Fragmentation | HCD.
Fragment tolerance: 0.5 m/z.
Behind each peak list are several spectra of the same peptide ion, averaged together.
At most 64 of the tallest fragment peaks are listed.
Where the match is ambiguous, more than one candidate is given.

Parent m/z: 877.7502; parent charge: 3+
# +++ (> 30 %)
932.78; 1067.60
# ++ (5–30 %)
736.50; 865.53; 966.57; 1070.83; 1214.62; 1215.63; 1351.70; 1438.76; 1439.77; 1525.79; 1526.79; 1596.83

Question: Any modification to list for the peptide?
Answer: No modifications to list.

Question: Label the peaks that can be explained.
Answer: 736.50: y6+; 865.53: y7+ +E; 966.57: y8+ +T; 1067.60: y9+ +T; 1214.62: y10+ +F; 1351.70: y11+ +H; 1438.76: y12+ +S; 1525.79: y13+ +S; 1596.83: y14+ +A; 932.78: y17++ +GPL; 1070.83: y19++ +YL; 1215.63: y10+ isotope; 1439.77: y12+ isotope; 1526.79: y13+ isotope

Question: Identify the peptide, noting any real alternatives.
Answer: TFNEYLGPLASSHFTTEGEVEFR - 0.99